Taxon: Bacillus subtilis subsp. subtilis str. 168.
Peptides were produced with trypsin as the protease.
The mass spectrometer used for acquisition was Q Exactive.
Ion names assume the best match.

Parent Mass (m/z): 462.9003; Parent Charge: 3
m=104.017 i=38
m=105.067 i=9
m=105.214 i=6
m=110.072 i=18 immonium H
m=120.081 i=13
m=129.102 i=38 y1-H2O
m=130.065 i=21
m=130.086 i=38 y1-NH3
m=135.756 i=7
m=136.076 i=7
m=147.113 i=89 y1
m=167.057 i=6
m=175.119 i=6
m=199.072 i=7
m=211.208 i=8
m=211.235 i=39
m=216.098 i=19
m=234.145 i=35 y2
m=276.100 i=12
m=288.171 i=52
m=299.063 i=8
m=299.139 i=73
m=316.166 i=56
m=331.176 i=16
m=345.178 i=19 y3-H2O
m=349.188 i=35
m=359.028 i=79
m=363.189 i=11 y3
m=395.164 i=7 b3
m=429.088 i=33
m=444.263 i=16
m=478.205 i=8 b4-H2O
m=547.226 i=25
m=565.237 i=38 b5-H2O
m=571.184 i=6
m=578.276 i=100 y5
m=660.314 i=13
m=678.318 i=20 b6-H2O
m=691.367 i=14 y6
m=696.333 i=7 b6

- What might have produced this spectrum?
  EQHTSIISQESK, confident, 99%

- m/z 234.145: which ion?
  For m/z 234.145, the assignment is y2: the last 2 residues (SK), charge 1+.

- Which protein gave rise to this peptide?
  Protein YloV (yloV, O34751), residues 314 to 325.

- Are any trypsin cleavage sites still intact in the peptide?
  Missed cleavages: none.

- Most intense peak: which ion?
  At m/z 578.276: y5, corresponding to the last 5 residues (SQESK), charge 1+.